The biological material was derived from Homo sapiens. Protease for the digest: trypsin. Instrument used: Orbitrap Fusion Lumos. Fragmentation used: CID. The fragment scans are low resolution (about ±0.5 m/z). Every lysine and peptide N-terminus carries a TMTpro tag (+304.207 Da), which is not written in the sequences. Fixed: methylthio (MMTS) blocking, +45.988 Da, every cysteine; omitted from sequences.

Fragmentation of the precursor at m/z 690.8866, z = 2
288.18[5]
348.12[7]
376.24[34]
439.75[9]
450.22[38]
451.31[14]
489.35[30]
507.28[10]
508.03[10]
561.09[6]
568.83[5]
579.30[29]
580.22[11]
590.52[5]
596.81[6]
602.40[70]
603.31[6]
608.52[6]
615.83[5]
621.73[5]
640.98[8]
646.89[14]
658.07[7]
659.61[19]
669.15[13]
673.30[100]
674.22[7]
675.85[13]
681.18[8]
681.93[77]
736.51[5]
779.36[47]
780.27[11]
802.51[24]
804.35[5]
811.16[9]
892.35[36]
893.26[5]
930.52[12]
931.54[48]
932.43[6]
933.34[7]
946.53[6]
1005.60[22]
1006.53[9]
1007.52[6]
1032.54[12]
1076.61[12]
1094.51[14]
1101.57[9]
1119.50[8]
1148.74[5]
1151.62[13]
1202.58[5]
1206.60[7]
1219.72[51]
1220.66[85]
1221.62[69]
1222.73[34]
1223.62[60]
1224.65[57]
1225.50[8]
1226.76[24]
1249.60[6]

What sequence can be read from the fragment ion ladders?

Neutral mass 1379.759 Da (precursor m/z 690.8866, 2+).

y series, C-terminal residue first, counted from water plus a proton (19.018):
y ion 450.22: +431.20 = an open gap
y ion 579.30: +129.08 = E
y ion 779.36: +200.06 = possibly A + E, or L/I + S, or T + V
y ion 892.35: +112.99 = L/I
y ion 1005.60: +113.25 = L/I
MH+ minus the last y ion: 375.17 = A with the terminal +304.21

Stepping through the b ions from the N-terminus, beginning from a proton (1.007):
b1 376.24: +375.23 = A with the terminal +304.21
b2 489.35: +113.11 = L/I
b3 602.40: +113.05 = L/I
b4 673.30: +70.90 = A
b5 802.51: +129.21 = E
b6 931.54: +129.03 = E
b7 1032.54: +101.00 = T
b8 1119.50: +86.96 = S
b9 1206.60: +87.10 = S
Remaining mass between the last b ion and MH+ - H2O: 156.16 = R

Sequence matched: ALIAEETSSR (theoretical mass 1379.758 Da). These steps cannot tell L from I.

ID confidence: 99%
Fragment matches: 450.22 (y4), 579.30 (y5), 779.36 (y7), 892.35 (y8), 1005.60 (y9), 376.24 (b1), 489.35 (b2), 602.40 (b3), 673.30 (b4), 802.51 (b5), 931.54 (b6), 1032.54 (b7), 1119.50 (b8), 1206.60 (b9), 1101.57 (b8-H2O), 348.12 (a1), 681.93 (p-H2O++), 451.31 (y4 iso1), 580.22 (y5 iso1), 603.31 (b3 iso1), 674.22 (b4 iso1), 780.27 (y7 iso1), 893.26 (y8 iso1), 932.43 (b6 iso1), 1006.53 (y9 iso1)